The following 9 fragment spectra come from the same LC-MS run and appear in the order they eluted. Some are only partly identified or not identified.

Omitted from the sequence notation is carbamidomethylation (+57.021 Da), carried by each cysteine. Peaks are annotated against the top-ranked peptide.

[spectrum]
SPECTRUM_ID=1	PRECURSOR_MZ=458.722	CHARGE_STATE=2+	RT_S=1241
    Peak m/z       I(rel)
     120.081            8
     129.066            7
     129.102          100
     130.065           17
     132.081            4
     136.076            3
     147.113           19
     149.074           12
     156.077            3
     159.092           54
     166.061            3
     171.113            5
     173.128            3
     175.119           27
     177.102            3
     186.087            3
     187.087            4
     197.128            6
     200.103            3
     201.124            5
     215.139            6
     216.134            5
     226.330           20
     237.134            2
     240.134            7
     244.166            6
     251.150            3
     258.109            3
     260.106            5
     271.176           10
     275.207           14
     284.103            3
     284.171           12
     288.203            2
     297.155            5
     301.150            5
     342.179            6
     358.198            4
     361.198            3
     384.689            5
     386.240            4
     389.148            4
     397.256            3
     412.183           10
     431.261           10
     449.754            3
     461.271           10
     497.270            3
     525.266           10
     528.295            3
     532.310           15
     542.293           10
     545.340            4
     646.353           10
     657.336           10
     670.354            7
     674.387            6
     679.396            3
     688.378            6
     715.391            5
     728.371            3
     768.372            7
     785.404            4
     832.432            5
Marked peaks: {"129.102": "y1-H2O", "147.113": "y1", "260.106": "b2", "284.171": "y2", "384.689": "y6-NH3++", "389.148": "b3", "397.256": "y3", "528.295": "y4", "657.336": "y5", "768.372": "y6-NH3", "785.404": "y6"}
Candidate sequences:
1. MQEMLHK [0.90]
Chemical formula: C38H65N11O11S2; Order not shown by the fragments: none
Probable co-eluting peptide: KGDLQWNAGEKK (3+), giving y2 275.207, b3 301.150, y4 461.271, y5 532.310, b5 542.293, y6 646.353, b6 728.371, y7 832.432

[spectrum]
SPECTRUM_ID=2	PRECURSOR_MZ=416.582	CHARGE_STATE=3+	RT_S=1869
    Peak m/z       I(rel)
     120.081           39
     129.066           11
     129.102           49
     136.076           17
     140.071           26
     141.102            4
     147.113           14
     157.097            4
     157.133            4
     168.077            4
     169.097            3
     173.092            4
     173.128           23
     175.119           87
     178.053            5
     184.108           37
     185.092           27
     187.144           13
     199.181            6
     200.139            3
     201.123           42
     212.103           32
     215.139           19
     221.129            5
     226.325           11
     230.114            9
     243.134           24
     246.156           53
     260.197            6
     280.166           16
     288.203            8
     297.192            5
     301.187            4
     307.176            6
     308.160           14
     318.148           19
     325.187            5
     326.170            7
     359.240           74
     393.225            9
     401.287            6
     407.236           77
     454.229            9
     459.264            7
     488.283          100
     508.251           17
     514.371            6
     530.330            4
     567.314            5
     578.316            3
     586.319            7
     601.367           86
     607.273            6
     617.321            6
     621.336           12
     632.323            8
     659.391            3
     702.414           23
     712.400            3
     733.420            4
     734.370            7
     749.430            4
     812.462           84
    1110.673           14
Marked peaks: {"175.119": "y1", "288.203": "y2", "401.287": "y3", "514.371": "y4", "734.370": "b7", "1110.673": "y10"}
Candidate sequences:
1. HGRSPAQILLR [0.90]
Chemical formula: C54H94N20O14; From protein: Aldo-keto reductase family 1 member A1 (Akr1a1, P51635); Order not shown by the fragments: G2-Q7

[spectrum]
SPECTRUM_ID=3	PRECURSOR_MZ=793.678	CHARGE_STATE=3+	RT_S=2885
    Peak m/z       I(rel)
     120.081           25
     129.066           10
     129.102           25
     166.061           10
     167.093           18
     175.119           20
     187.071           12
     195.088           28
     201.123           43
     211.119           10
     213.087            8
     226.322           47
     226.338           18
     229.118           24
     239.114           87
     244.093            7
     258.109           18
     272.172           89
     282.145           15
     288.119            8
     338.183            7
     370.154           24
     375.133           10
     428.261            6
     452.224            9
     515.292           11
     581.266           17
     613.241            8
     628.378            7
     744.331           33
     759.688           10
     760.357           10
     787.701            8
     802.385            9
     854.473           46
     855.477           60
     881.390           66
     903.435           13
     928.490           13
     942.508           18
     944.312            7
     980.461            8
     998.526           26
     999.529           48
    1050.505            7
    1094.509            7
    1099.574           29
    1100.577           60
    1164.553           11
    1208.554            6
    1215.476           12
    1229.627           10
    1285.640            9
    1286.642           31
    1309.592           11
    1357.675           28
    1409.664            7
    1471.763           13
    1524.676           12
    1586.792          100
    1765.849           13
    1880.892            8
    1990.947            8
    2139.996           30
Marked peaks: {"120.081": "b2-NH3++", "175.119": "y1", "272.172": "y2", "452.224": "b8++", "744.331": "b13-H2O++", "802.385": "b7", "903.435": "b8", "1050.505": "b9", "1164.553": "b10", "1215.476": "y10"}
Candidate sequences:
1. RVSVCAETFNPDEEEDNDPR [0.90]
Chemical formula: C96H147N29O40S; From protein: cAMP-dependent protein kinase type II-alpha regulatory subunit (Prkar2a, P12368); Order not shown by the fragments: R1-E7, P11-D18
Probable co-eluting peptide: EVAGETGSPELSGVPR (2+), giving b2 229.118, y4 428.261, y5 515.292, y6 628.378, y8 854.473, y10 998.526, y11 1099.574, y13 1285.640

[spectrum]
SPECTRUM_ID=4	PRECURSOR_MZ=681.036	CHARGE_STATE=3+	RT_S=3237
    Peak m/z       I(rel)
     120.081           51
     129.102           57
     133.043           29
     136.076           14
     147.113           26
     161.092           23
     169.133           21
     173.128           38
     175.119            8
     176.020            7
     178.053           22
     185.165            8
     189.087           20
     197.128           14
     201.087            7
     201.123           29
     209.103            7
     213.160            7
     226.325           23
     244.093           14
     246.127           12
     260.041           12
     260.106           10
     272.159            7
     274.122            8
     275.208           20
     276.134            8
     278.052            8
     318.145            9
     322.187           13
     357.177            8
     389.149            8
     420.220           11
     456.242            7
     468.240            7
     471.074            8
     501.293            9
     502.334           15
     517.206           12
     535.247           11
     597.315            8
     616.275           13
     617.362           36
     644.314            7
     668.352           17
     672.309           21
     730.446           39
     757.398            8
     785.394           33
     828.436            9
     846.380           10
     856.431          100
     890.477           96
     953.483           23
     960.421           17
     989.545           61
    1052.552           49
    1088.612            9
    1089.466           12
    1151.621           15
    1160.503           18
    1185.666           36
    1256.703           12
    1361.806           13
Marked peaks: {"120.081": "Imm-F", "129.102": "y1-H2O", "133.043": "Imm-C(cam)", "147.113": "y1", "161.092": "a2", "169.133": "internal PV-CO", "189.087": "b2", "197.128": "internal PV", "209.103": "internal AH", "244.093": "internal DQ", "246.127": "internal CI-CO", "260.106": "internal VC", "274.122": "internal CI", "275.208": "y2", "276.134": "internal FQ", "318.145": "b3-H2O", "322.187": "internal AHL", "357.177": "internal IDQ", "389.149": "internal CID", "456.242": "internal IDQV", "468.240": "b9-H2O++", "502.334": "y4", "517.206": "internal CIDQ", "535.247": "b5", "617.362": "y5", "644.314": "a6", "672.309": "b6", "730.446": "y6", "757.398": "a7", "785.394": "b7", "828.436": "a8", "856.431": "b8", "890.477": "y7", "953.483": "b9", "989.545": "y8", "1052.552": "b10", "1088.612": "y9", "1151.621": "b11", "1185.666": "y10", "1256.703": "y11"}
Candidate sequences:
1. STFQAHLAPVVCIDQVKK [0.99]
Chemical formula: C91H149N25O26S; From protein: Protein IMPACT (Impact, Q5GFD9); Order not shown by the fragments: S1-T2, F3-A5, Q15-V16

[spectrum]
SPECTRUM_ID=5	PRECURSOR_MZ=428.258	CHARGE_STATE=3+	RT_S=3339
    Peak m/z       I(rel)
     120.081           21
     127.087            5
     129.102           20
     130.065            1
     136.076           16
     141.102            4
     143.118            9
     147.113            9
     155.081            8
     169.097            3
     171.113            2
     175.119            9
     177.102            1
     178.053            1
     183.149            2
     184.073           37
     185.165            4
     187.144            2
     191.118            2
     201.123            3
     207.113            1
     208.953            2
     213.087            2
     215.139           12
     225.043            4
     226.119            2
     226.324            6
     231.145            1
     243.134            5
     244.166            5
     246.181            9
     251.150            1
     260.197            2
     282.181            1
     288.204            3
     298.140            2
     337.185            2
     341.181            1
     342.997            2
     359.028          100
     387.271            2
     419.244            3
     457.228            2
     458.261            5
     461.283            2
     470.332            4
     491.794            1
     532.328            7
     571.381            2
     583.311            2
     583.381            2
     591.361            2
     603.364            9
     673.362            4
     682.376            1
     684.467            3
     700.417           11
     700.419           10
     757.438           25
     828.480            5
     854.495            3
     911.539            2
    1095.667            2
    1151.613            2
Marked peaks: {"129.102": "y1-H2O", "147.113": "y1", "215.139": "a2", "243.134": "b2", "246.181": "y2", "458.261": "y4", "583.381": "b5", "682.376": "y6-H2O", "828.480": "y7"}
Candidate sequences:
1. LELVKLEPDVK [0.90]
Chemical formula: C59H103N13O18; From protein: NADH dehydrogenase [ubiquinone] 1 alpha subcomplex subunit 5 (Ndufa5, Q63362); Order not shown by the fragments: L1-E2, L3-V4, L6-E7, P8-D9

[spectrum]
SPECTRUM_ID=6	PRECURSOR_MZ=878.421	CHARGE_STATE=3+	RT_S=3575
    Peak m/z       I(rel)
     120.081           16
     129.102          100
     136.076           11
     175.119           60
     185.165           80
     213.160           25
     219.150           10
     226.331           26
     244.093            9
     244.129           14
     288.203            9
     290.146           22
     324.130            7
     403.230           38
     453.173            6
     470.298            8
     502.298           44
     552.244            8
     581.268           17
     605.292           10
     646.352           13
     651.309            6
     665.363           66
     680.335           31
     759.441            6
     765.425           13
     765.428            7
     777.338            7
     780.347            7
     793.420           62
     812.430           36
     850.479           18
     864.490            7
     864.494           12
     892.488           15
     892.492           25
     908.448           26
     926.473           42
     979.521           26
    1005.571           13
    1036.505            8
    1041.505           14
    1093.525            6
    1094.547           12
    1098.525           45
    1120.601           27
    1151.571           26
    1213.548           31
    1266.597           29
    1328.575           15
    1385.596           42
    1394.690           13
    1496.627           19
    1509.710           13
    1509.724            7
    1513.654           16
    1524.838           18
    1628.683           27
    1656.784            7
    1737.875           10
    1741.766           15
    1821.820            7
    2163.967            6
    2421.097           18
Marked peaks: {"120.081": "Imm-F", "136.076": "Imm-Y", "175.119": "y1", "185.165": "a2", "213.160": "b2", "244.093": "internal DQ", "290.146": "y2", "324.130": "internal GEH", "403.230": "y3", "453.173": "internal EGEH", "470.298": "b4", "502.298": "y4", "665.363": "y5", "765.425": "a7", "793.420": "b7", "812.430": "y6", "864.494": "a8", "892.488": "b8", "926.473": "y7", "1005.571": "b9", "1041.505": "y8", "1098.525": "y9", "1120.601": "b10", "1213.548": "y10", "1328.575": "y11", "1385.596": "y12", "1496.627": "y13-NH3", "1513.654": "y13", "1628.683": "y14", "1741.766": "y15", "1821.820": "b17", "2163.967": "y19", "2421.097": "y21"}
Candidate sequences:
1. LVKEGEHVIDQGDDGDNFYVIDR [0.99]
Chemical formula: C114H173N31O41; From protein: cAMP-dependent protein kinase type II-beta regulatory subunit (Prkar2b, P12369); Order not shown by the fragments: L1-V2, K3-E4, G5-H7

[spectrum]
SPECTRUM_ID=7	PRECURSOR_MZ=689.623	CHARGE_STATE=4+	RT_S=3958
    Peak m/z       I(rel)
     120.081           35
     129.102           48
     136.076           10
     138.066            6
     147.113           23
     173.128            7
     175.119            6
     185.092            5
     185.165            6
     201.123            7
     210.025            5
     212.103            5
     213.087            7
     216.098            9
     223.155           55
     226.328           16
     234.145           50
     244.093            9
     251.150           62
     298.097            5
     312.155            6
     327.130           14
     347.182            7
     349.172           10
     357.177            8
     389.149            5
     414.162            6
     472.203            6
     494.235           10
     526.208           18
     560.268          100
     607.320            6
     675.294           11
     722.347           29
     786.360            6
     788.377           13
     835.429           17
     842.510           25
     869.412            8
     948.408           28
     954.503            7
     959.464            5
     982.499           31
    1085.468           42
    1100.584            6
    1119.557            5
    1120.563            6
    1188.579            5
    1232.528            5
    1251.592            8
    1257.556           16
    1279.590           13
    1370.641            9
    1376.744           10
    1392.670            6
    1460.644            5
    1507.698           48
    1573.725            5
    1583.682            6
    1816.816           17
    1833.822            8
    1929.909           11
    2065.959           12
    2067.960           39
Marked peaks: {"129.102": "y1-H2O", "147.113": "y1", "213.087": "b2-H2O", "312.155": "b3-H2O", "842.510": "y8", "1100.584": "y10"}
Candidate sequences:
1. ETVLSQAEEVKLSQIEEPAISQAKK [0.60]
Probable co-eluting peptide: HLNEIDLFHCIDPNDSK (3+), giving y2 234.145, b2 251.150, y3 349.172, b4 494.235, y5 560.268, b5 607.320, y6 675.294, b6 722.347, y7 788.377, b7 835.429, y8 948.408, b8 982.499, y9 1085.468, b9 1119.557, y10 1232.528, b10 1279.590, b11 1392.670, y12 1460.644, b12 1507.698, y13 1573.725, y15 1816.816, b15 1833.822, y16 1929.909

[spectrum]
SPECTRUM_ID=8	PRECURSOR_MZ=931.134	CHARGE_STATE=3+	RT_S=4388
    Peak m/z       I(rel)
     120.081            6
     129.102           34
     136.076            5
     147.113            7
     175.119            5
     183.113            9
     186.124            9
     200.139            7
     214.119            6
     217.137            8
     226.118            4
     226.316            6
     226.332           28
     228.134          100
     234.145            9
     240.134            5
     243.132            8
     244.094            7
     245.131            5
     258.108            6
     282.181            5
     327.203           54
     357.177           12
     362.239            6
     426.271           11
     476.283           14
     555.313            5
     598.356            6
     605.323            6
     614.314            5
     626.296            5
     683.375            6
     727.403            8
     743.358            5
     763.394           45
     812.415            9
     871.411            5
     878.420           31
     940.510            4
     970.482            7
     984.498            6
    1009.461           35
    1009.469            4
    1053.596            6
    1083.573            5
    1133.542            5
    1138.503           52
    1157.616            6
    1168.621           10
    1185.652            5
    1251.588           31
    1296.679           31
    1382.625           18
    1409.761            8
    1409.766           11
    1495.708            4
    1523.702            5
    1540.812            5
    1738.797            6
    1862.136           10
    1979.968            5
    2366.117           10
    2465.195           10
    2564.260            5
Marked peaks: {"129.102": "y1-H2O", "147.113": "y1", "186.124": "internal NV-CO", "200.139": "a2", "214.119": "internal NV", "217.137": "internal LM-CO", "228.134": "b2", "234.145": "y2", "243.132": "internal IE", "244.094": "internal DQ", "245.131": "internal LM", "258.108": "internal EQ", "327.203": "b3", "357.177": "internal VEQ", "362.239": "y3", "426.271": "b4", "476.283": "y4", "555.313": "b5", "605.323": "y5", "626.296": "y11++", "683.375": "b6", "763.394": "y7", "812.415": "b7", "878.420": "y8", "940.510": "b8", "1009.461": "y9", "1053.596": "b9", "1138.503": "y10", "1168.621": "b10", "1251.588": "y11", "1296.679": "b11", "1382.625": "y12", "1409.761": "b12", "1495.708": "y13", "1540.812": "b13", "1738.797": "y15", "1979.968": "y17", "2366.117": "y20", "2465.195": "y21", "2564.260": "y22"}
Candidate sequences:
1. LNVVEQEKIDQLMIEMDGTENKSK [0.99]
Chemical formula: C117H199N31O43S2; Order not shown by the fragments: L1-N2, G18-T19

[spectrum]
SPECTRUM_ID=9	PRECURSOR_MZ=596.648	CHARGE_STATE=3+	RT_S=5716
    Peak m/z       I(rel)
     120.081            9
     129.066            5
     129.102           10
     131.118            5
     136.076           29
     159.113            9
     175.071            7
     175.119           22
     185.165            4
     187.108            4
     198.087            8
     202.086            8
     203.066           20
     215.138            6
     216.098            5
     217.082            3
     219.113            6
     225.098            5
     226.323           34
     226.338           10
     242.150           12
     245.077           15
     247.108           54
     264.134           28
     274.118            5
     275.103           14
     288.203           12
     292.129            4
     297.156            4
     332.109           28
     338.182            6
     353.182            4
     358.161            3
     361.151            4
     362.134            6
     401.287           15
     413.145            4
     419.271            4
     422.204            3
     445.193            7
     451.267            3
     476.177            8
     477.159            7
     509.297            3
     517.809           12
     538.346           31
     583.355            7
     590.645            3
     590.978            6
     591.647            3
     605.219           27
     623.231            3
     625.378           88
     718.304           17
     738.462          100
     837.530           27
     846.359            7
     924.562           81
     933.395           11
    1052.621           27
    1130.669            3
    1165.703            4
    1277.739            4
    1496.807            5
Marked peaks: {"136.076": "Imm-Y", "159.113": "internal SV-CO", "175.071": "internal SD-CO", "175.119": "y1", "187.108": "internal SV", "198.087": "internal QS-H2O", "203.066": "internal SD", "216.098": "internal QS", "217.082": "internal DE-CO", "225.098": "internal SH", "242.150": "internal LQ", "245.077": "internal DE", "264.134": "a2", "274.118": "b2-H2O", "275.103": "b2-NH3", "288.203": "y2", "292.129": "b2", "332.109": "internal SDE", "338.182": "internal ISH", "358.161": "internal DEL", "361.151": "b3-H2O", "362.134": "b3-NH3", "401.287": "y3", "419.271": "y7++", "445.193": "internal SDEL", "451.267": "internal ISHL", "476.177": "b4-H2O", "477.159": "b4-NH3", "517.809": "y9-H2O++", "538.346": "y4", "583.355": "y10++", "590.645": "parent-H2O+++", "590.978": "parent-H2O+++ isotope", "605.219": "b5-H2O", "623.231": "b5", "625.378": "y5", "718.304": "b6-H2O", "738.462": "y6", "837.530": "y7", "846.359": "b7-H2O", "924.562": "y8", "933.395": "b8-H2O", "1052.621": "y9", "1165.703": "y10", "1496.807": "y13"}
Candidate sequences:
1. QYSDELQSVISHLLR [0.99]
Chemical formula: C78H126N22O26; Order not shown by the fragments: Q1-Y2, S3-E5

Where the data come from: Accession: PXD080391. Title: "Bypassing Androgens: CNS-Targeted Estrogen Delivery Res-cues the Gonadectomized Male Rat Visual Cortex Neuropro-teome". Derived from Rattus norvegicus. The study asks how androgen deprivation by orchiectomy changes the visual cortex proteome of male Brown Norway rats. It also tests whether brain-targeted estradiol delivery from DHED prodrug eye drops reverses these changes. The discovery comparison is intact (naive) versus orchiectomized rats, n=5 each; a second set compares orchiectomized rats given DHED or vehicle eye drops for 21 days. Experimental condition: strain: Brown Norway; material: visual cortex; treatment: orchiectomy. Digestion of the proteins employed trypsin. Instrument for these spectra: Orbitrap Exploris 480.